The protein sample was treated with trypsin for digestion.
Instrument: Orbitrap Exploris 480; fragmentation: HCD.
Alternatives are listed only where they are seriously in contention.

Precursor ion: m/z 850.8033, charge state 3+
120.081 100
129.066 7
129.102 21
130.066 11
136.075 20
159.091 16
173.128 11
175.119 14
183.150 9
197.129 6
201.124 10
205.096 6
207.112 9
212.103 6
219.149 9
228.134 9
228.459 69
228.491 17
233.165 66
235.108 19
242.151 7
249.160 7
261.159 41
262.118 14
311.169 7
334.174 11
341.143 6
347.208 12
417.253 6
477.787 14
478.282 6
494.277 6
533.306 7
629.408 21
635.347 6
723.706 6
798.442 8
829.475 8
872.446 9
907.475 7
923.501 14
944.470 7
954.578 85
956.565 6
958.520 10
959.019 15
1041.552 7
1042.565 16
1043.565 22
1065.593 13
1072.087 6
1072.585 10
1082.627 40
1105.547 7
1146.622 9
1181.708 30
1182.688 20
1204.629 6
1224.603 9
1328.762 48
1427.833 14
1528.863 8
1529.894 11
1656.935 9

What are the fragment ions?
175.119 is y1 +R | 417.253 is y3 +KN | 629.408 is y5 +LV | 954.578 is y8 +PLD | 477.787 is y8++ | 1082.627 is y9 +Q | 1181.708 is y10 +V | 1328.762 is y11 +F | 1427.833 is y12 +V | 1528.863 is y13 +T | 1656.935 is y15 +GA | 958.520 is y18++ +AGM | 1043.565 is y20++ +GL | 1072.087 is y21++ +G | 261.159 is b2 +FL | 635.347 is b6 | 1065.593 is y9-NH3 | 533.306 is y9-NH3++ | 1105.547 is b12-H2O | 1204.629 is b13-H2O | 233.165 is a2 | 129.066 is int. AG | 173.128 is int. TV-CO | 201.124 is int. TV | 205.096 is int. FG | 228.134 is int. VQ | 242.151 is int. GLA | 262.118 is int. FGG | 120.081 is F immonium | 959.019 is y18++ M+1 | 1072.585 is y21++ M+1

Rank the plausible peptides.
FLFGGLAGMGATVFVQPLDLVKNR - high, 99%

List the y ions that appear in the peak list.
y1, y3, y5, y8, y9, y10, y11, y12, y13, y15, y18, y20 and y21.

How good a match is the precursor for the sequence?
Computed m/z 850.8016, giving +2.1 ppm error.

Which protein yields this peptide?
Mitochondrial 2-oxoglutarate/malate carrier protein (SLC25A11, Q02978), residues 25 to 48.

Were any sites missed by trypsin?
Yes: after K22 (1 in all).